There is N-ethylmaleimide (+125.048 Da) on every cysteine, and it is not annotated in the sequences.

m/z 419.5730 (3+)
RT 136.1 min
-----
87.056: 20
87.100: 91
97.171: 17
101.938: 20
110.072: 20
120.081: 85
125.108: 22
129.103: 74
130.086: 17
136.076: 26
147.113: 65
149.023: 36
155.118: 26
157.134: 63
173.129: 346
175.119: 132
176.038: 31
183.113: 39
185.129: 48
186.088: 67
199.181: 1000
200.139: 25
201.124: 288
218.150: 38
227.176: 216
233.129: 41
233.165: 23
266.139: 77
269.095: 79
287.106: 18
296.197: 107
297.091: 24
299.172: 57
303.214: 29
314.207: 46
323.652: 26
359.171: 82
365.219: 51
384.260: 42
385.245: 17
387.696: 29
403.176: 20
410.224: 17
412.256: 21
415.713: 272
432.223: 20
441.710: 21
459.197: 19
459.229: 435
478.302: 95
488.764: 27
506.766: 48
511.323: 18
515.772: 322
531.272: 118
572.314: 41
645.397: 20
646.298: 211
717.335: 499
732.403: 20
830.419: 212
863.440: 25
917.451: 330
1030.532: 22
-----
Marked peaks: 157.134 -> internal-LA-CO, 173.129 -> internal-LS-CO, 175.119 -> y1, 183.113 -> internal-LS-H2O, 185.129 -> internal-LA, 199.181 -> a2, 201.124 -> internal-LS, 227.176 -> b2, 266.139 -> y3++, 296.197 -> internal-ILS-H2O, 303.214 -> y2, 314.207 -> internal-ILS, 323.652 -> y4++, 359.171 -> y5++, 385.245 -> internal-LSLA, 415.713 -> y6++, 459.229 -> y7++, 506.766 -> y8-H2O++, 515.772 -> y8++, 531.272 -> y3, 572.314 -> y9++, 646.298 -> y4, 717.335 -> y5, 830.419 -> y6, 917.451 -> y7, 1030.532 -> y8
Best match: LILSLADCKR
Estimated probability: 0.99
Lower-ranked matches: n/a
Theoretical neutral mass: 1255.6958 Da | Intensity explained: 79% | From protein: RNA cytidine acetyltransferase (l(1)G0020, Q9W3C1) | Protein's organism: Drosophila melanogaster | Precursor neutral mass: 1255.697 Da

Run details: Species sampled: Drosophila melanogaster. Sample conditions: strain: S2R+; material: cells; genotype: control knockdown (lacZ dsRNA). Enzymatic digestion was performed using trypsin. The spectra come from Q Exactive Plus, and fragmentation was by HCD.